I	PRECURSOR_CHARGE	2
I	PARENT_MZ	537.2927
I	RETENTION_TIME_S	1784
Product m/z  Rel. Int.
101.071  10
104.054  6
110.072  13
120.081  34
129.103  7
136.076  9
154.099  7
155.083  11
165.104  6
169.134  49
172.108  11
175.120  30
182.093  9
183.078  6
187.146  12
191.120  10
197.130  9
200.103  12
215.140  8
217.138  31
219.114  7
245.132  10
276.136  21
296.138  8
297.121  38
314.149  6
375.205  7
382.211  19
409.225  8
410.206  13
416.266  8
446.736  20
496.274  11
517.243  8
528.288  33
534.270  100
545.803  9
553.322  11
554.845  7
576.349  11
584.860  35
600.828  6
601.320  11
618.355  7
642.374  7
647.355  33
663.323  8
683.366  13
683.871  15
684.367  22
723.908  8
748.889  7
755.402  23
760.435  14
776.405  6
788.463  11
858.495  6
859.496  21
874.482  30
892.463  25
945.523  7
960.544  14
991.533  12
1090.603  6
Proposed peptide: QANLLPFDR [99%]
Formula: C48H76N14O14
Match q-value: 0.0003
Protein match: endopeptidase La (C3Y92_19745, A0A4P6HT51)
Position in protein: 474-482
Residues whose order the peaks leave open: P6-D8
Fragment annotation: 101.071 -> a1; 120.081 -> imm(F); 172.108 -> a2; 175.120 -> y1; 182.093 -> b2-H2O; 183.078 -> b2-NH3; 200.103 -> b2; 296.138 -> b3-H2O; 297.121 -> b3-NH3; 314.149 -> b3; 409.225 -> b4-H2O; 410.206 -> b4-NH3; 517.243 -> y4-NH3; 528.288 -> p-H2O++; 534.270 -> y4; 647.355 -> y5; 760.435 -> y6; 874.482 -> y7; 945.523 -> y8
Another precursor seems to contribute: LMFQVVHAMHLAGR, 3+, precursor 537.29. Ions: 245.132 -> b2; 416.266 -> y4; 553.322 -> y5; 684.367 -> y6; 755.402 -> y7; 892.463 -> y8; 991.533 -> y9; 1090.603 -> y10

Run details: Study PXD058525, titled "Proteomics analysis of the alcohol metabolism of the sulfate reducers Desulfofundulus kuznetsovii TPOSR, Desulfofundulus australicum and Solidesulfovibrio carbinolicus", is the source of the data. Sample conditions: material: cells; genotype: wild type; treatment: electron donor: methanol; dose: 20 mM; medium: sulfate basal medium with cobalt and vitamin B12; time: mid-exponential phase. Digestion enzyme: trypsin. Which instrument and fragmentation? Orbitrap Exploris 480 and HCD.